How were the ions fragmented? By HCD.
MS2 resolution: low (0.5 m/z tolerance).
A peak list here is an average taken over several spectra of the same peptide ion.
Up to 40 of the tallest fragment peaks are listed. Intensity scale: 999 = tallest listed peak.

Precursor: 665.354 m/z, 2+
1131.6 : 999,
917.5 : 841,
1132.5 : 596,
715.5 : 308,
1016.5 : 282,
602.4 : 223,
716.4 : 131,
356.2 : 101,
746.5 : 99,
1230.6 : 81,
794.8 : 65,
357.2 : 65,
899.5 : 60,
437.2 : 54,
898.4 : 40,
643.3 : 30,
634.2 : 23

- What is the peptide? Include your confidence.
  1. VVDVSDLLDQAR (99%)

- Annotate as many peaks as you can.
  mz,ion
356.2,y3-H2O
602.4,y5
715.5,y6
716.4,y6 isotope
899.5,y8-H2O
917.5,y8
1016.5,y9
1131.6,y10
1132.5,y10 isotope
1230.6,y11

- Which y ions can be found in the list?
  y5, y6, y8, y9, y10 and y11.

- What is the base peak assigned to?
  What appears at m/z 1131.6 is y10, namely the last 10 residues (DVSDLLDQAR), charge 1+.

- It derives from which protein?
  Adenylosuccinate synthetase (purA, P0A7D4), residues 202 to 213.